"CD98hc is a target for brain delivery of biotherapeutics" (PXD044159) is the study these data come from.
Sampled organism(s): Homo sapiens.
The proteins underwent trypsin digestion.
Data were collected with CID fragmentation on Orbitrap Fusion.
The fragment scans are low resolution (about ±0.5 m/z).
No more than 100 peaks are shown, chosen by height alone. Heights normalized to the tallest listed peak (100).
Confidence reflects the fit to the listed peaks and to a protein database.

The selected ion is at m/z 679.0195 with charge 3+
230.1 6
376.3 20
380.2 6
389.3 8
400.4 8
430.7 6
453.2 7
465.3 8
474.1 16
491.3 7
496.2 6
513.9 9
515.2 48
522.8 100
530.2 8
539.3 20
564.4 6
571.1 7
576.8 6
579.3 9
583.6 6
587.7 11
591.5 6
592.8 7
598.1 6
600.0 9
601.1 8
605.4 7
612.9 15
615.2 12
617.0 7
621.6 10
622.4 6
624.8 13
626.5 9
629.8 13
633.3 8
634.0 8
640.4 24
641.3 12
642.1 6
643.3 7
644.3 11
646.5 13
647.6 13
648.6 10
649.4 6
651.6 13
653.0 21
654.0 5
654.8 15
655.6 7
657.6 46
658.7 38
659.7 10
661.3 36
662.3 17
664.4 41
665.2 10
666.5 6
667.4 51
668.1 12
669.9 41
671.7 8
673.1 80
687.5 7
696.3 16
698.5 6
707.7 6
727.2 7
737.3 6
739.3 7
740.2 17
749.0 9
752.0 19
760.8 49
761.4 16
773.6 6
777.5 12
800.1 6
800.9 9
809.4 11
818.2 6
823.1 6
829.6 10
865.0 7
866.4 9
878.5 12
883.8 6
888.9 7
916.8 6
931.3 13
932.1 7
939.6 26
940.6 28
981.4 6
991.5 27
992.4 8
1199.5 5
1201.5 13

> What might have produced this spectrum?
{"SVGRDEREDITHTYK(+229.16)": "99%"}

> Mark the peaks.
376.3 is y1 | 389.3 is y4^2+ | 465.3 is b8^2+ | 513.9 is b9-18^2+ | 515.2 is b5 | 522.8 is b9^2+ | 539.3 is y2 | 579.3 is b10^2+ | 622.4 is y3-18 | 629.8 is b11^2+ | 640.4 is y3 | 641.3 is y3 isotope | 644.3 is b6 | 673.1 is prec-18^3+ | 696.3 is y9^2+ | 698.5 is b12^2+ | 749.0 is b13^2+ | 760.8 is y10^2+ | 777.5 is y4 | 878.5 is y5 | 991.5 is y6 | 992.4 is y6 isotope

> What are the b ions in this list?
b5, b6, b8, b9, b10, b11, b12 and b13.

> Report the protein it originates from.
Protein-glutamine gamma-glutamyltransferase 2 (TGM2, P21980), residues 430 to 444.

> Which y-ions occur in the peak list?
y1, y2, y3, y4, y5, y6, y9 and y10.